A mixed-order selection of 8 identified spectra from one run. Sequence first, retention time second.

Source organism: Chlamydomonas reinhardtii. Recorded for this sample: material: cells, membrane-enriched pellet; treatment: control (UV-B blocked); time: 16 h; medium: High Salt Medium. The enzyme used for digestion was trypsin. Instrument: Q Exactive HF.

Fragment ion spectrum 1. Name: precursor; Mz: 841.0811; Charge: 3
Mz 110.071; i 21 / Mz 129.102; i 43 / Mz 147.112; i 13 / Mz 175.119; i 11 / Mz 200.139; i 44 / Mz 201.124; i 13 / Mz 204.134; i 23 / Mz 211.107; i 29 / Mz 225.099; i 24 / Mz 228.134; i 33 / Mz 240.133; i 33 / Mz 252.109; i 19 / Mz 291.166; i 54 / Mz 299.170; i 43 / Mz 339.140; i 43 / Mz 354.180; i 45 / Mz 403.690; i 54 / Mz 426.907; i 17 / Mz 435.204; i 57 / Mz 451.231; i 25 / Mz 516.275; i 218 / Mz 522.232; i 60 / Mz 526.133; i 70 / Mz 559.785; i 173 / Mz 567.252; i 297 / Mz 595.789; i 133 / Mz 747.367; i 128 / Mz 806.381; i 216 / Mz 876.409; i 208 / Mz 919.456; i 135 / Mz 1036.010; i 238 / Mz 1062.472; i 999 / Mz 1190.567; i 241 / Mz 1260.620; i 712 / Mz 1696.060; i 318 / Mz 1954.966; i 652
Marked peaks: 147.112 is y(1), 204.134 is y(2), 291.166 is y(3), 516.275 is y(5), 747.367 is y(8), 876.409 is y(9), 1062.472 is y(11), 1190.567 is y(12), 595.789 is y(12)(2+), 1954.966 is y(21), 567.252 is b(5), 806.381 is b(8), 403.690 is b(8)(2+), 919.456 is b(9), 559.785 is b(11)(2+), 1260.620 is b(13), 129.102 is y(1)-H2O, 211.107 is b(2)-H2O, 435.204 is b(4)-H2O, 451.231 is b(9)-H2O(2+), 201.124 is a(2), 200.139 is internal AK, 225.099 is internal SH, 240.133 is internal PAA, 252.109 is internal HN, 339.140 is internal SHN, 110.071 is immonium H
Call: DLSHNPAALQAAAAKGEEGSSPQSGK, very strong, 99%
Elution time: 15.6 minutes

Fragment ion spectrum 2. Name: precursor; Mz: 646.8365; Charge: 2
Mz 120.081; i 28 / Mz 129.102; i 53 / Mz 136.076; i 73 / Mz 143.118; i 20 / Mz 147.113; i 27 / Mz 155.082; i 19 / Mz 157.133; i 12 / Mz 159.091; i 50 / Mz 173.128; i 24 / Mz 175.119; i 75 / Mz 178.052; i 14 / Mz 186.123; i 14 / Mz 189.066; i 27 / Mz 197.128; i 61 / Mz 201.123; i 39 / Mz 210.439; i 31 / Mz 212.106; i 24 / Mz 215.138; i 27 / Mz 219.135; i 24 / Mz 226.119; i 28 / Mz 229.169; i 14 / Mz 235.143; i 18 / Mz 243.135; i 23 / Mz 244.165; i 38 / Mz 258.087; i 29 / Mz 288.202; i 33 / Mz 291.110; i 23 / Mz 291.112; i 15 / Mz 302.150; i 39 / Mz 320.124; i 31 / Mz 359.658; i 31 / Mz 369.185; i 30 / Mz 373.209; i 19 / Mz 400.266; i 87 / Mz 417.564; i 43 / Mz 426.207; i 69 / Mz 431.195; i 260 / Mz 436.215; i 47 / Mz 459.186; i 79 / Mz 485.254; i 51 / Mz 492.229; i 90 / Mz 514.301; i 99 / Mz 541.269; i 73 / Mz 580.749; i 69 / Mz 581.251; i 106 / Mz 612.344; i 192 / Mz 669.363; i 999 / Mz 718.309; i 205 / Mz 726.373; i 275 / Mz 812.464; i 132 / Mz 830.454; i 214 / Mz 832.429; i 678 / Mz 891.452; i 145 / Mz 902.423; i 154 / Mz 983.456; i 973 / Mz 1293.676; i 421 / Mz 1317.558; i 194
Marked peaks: 175.119 is y(1), 514.301 is y(4), 726.373 is y(6), 983.456 is y(8), 492.229 is y(8)(2+), 197.128 is b(2)
Call: VPLPC[Carbamidomethyl]PDLPER, strong, 95%
Elution time: 34.0 minutes

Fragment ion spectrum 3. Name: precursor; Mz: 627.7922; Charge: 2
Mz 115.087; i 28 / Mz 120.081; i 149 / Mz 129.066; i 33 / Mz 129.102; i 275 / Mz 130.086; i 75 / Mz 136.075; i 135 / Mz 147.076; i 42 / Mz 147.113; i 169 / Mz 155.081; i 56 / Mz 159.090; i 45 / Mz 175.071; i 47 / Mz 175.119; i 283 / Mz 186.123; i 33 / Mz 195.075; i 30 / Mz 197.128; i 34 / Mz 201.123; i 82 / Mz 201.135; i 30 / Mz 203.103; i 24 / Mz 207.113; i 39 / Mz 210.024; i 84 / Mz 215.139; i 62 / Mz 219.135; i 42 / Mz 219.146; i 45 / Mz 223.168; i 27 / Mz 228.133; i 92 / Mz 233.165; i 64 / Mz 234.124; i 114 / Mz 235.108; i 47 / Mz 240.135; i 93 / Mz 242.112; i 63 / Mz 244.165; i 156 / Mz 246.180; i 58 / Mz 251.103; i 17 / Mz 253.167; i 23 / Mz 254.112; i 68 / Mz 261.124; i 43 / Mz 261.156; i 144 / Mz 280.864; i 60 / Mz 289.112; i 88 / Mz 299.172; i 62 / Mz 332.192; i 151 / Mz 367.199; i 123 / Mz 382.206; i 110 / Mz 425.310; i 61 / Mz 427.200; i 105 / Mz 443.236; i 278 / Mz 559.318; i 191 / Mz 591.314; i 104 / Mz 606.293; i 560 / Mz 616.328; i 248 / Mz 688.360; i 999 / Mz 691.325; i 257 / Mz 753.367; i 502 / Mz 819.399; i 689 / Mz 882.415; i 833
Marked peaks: 147.113 is y(1), 261.156 is y(2), 332.192 is y(3), 559.318 is y(5), 688.360 is y(6), 819.399 is y(7), 175.071 is b(2), 289.112 is b(3), 129.102 is y(1)-H2O, 130.086 is y(1)-NH3, 147.076 is a(2), 299.172 is internal NLA, 120.081 is immonium F
Call: SSNFMENLANK, very strong, 99%
Elution time: 29.2 minutes

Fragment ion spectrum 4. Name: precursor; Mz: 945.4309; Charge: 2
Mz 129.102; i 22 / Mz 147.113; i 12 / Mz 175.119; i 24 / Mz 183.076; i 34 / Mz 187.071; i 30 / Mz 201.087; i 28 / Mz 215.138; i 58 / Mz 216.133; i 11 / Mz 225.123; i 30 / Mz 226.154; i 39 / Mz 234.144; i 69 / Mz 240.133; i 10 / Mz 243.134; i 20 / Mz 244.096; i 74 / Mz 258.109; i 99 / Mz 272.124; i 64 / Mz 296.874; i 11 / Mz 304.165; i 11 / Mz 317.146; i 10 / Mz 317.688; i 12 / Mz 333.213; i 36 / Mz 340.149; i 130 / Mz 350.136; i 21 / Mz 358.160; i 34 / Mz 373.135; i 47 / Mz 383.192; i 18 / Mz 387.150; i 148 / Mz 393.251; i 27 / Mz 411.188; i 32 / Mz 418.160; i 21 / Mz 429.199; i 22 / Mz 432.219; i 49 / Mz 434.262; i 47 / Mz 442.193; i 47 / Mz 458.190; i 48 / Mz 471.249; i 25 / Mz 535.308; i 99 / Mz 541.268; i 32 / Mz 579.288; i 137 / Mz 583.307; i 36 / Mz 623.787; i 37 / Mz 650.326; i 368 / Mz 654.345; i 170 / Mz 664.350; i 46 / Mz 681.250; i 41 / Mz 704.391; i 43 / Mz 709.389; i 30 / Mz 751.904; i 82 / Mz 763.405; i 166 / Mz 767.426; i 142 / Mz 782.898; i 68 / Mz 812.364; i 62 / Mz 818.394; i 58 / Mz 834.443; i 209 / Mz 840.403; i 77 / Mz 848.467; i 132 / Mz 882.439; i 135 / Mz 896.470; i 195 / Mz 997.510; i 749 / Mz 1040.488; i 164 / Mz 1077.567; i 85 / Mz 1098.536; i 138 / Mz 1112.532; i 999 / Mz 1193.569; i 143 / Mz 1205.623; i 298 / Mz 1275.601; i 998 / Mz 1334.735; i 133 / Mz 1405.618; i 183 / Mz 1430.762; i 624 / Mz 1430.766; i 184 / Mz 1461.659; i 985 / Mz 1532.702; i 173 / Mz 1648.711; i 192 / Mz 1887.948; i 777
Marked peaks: 175.119 is y(1), 304.165 is y(2), 432.219 is y(3), 579.288 is y(4), 650.326 is y(5), 763.405 is y(6), 834.443 is y(7), 997.510 is y(8), 1112.532 is y(9), 1275.601 is y(10), 1461.659 is y(12), 1532.702 is y(13), 243.134 is b(2), 358.160 is b(3), 429.199 is b(4), 225.123 is b(2)-H2O, 340.149 is b(3)-H2O, 411.188 is b(4)-H2O, 215.138 is a(2), 187.071 is internal DA, 258.109 is internal QE, 350.136 is internal GEY, 373.135 is internal DAGE
Call: EIDAGEYDYAIAFQER, very strong, 99%
Elution time: 58.7 minutes

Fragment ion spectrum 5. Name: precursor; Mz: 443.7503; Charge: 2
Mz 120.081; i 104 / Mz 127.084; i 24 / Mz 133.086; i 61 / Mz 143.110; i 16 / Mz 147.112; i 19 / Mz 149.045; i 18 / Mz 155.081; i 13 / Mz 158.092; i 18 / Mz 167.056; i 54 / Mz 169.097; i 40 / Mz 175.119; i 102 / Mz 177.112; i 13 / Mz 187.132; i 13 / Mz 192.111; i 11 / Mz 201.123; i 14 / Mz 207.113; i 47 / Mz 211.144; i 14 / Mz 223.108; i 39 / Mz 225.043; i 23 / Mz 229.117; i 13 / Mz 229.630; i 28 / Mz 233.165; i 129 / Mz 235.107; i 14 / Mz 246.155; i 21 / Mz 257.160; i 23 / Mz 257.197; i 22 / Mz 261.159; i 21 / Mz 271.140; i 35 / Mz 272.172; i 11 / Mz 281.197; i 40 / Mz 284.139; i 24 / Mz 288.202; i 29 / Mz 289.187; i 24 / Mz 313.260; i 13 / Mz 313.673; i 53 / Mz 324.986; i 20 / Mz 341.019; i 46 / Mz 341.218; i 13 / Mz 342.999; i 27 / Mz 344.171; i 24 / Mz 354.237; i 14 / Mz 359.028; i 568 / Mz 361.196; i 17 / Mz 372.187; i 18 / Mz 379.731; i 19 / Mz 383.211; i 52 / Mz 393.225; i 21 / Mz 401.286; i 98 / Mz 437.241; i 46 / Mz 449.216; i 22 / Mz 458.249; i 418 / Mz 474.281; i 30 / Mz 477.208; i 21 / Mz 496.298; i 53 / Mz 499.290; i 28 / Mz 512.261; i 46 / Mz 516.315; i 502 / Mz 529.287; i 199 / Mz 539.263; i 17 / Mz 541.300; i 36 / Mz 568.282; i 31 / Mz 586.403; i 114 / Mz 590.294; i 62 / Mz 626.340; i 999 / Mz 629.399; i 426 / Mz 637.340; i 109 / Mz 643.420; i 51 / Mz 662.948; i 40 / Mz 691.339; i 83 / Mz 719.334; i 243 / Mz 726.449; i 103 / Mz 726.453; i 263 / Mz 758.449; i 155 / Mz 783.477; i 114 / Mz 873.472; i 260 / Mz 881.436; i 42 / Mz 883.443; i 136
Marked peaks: 175.119 is y(1), 361.196 is y(2), 458.249 is y(3), 529.287 is y(4), 626.340 is y(5), 313.673 is y(5)(2+), 261.159 is b(2), 158.092 is y(1)-NH3, 344.171 is y(2)-NH3, 512.261 is y(4)-NH3, 233.165 is a(2), 120.081 is immonium F
Call: FLPAPWR, very strong, 99%
Elution time: 42.2 minutes

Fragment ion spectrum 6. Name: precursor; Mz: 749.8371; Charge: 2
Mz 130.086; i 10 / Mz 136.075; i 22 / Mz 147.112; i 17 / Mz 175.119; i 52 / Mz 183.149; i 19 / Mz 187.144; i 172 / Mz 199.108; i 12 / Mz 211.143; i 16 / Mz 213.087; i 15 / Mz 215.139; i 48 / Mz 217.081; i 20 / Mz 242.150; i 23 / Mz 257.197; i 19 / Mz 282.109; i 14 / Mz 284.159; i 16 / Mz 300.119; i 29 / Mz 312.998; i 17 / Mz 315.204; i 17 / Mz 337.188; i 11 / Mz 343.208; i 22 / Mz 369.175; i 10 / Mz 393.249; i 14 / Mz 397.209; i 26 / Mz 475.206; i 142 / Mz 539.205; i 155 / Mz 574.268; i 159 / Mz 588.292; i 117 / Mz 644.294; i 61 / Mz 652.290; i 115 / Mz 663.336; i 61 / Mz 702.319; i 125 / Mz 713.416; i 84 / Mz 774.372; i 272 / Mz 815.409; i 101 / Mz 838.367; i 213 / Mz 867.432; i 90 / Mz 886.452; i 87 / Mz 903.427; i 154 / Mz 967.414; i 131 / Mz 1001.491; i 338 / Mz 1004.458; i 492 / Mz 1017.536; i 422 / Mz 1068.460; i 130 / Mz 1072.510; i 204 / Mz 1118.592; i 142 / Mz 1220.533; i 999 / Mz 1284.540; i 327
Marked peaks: 175.119 is y(1), 539.205 is y(4), 652.290 is y(5), 838.367 is y(6), 967.414 is y(7), 1068.460 is y(8), 1284.540 is y(10), 215.139 is b(2), 588.292 is y(5)-CH4SO, 774.372 is y(6)-CH4SO, 475.206 is y(7)-H2O(2+), 1004.458 is y(8)-CH4SO, 1220.533 is y(10)-CH4SO, 284.159 is b(3)-H2O, 187.144 is a(2)
Call: TLSETEWIGM[Oxidation]C[Carbamidomethyl]R, very strong, 99%
Elution time: 33.1 minutes

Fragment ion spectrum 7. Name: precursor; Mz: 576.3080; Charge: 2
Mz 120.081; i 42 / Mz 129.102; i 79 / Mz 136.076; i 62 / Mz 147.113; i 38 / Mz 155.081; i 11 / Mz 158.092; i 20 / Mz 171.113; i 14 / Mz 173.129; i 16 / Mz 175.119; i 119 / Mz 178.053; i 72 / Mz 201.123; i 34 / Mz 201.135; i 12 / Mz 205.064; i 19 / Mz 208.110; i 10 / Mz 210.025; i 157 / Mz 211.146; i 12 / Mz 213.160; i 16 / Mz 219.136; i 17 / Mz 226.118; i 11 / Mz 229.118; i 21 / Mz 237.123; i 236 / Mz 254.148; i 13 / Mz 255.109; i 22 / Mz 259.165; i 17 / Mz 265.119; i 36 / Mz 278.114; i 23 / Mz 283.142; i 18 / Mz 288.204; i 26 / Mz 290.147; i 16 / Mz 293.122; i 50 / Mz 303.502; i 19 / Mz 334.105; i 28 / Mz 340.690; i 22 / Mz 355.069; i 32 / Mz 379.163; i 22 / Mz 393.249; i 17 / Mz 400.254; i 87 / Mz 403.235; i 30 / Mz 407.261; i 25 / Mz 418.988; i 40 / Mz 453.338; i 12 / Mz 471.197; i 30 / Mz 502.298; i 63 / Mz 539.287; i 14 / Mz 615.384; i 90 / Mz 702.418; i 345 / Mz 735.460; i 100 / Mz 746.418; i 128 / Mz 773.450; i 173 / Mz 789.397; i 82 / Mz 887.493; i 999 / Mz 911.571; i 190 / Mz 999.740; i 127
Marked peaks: 175.119 is y(1), 290.147 is y(2), 403.235 is y(3), 502.298 is y(4), 615.384 is y(5), 702.418 is y(6), 773.450 is y(7), 887.493 is y(8), 265.119 is b(2), 379.163 is b(3), 158.092 is y(1)-NH3, 237.123 is a(2), 173.129 is internal SI-CO, 201.123 is internal SI, 213.160 is internal IV, 229.118 is internal LD, 278.114 is internal YN, 136.076 is immonium Y
Call: TYNASIVLDR, very strong, 99%
Elution time: 26.2 minutes

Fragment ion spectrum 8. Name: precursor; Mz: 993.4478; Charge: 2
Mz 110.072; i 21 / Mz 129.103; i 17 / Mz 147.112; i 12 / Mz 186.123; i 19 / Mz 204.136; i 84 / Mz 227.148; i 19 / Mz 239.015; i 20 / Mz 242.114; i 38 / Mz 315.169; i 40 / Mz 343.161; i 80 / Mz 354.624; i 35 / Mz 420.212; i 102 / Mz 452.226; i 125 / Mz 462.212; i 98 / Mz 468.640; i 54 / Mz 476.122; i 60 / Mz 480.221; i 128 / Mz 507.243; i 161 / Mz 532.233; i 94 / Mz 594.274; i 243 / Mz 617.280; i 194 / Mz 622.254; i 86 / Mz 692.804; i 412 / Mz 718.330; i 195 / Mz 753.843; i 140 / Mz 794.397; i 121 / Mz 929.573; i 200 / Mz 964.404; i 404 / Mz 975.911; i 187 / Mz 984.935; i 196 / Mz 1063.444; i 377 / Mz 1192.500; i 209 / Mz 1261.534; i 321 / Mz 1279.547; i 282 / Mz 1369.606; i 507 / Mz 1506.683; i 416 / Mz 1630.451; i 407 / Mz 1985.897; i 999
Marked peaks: 147.112 is y(1), 204.136 is y(2), 420.212 is y(4), 507.243 is y(5), 594.274 is y(6), 794.397 is y(8), 462.212 is y(9)(2+), 1369.606 is y(13), 1506.683 is y(14), 753.843 is y(14)(2+), 242.114 is b(2), 343.161 is b(3), 480.221 is b(4), 617.280 is b(5), 718.330 is b(6), 964.404 is b(8), 1063.444 is b(9), 532.233 is b(9)(2+), 1192.500 is b(10), 1279.547 is b(11), 129.103 is y(1)-H2O, 186.123 is y(2)-H2O, 1261.534 is b(11)-H2O, 315.169 is a(3), 452.226 is a(4), 984.935 is precursor-NH3(2+), 1985.897 is precursor, 110.072 is immonium H
Call: [Acetyl]-AQTHHTMDVESLSSSEGK, very strong, 99%
Elution time: 15.4 minutes